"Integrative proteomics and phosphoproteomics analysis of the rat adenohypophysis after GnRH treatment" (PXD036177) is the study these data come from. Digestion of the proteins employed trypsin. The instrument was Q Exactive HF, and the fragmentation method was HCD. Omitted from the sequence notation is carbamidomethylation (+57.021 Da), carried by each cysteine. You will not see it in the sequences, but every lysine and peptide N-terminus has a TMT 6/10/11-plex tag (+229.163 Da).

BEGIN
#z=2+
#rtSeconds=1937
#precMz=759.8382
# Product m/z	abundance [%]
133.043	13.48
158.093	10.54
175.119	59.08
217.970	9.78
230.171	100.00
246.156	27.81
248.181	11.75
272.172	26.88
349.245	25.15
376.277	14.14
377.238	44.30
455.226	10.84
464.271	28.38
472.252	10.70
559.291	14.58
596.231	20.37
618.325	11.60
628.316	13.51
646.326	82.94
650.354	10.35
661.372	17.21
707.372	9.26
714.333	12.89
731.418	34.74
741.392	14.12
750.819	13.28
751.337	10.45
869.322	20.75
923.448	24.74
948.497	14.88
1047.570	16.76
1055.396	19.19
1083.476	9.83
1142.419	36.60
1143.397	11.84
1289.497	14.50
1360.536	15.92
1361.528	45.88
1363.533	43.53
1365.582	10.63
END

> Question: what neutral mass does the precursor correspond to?
Computed: 1517.662 Da. Method: (m/z − 1.00728) × 2.

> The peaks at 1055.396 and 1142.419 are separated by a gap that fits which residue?
The observed gap, 87.023, agrees with the residue mass of serine (S), 87.032.

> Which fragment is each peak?
mz,ion
175.119,y1
596.231,y4
869.322,y7
1055.396,y8
1142.419,y9
377.238,b1
464.271,b2
650.354,b3
707.372,b4
923.448,b6
1083.476,b7
158.093,y1-NH3
349.245,a1
750.819,parent-H2O^2
751.337,parent-NH3^2
133.043,imm(C(cam))
230.171,intact tag

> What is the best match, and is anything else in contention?
FSWGSECCTR
Estimated confidence: 0.99

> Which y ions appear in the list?
y1, y4, y7, y8 and y9.

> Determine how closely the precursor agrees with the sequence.
Expected m/z 759.8370; deviation +1.6 ppm.

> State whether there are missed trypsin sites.
None were missed.

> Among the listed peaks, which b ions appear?
b1, b2, b3, b4, b6 and b7.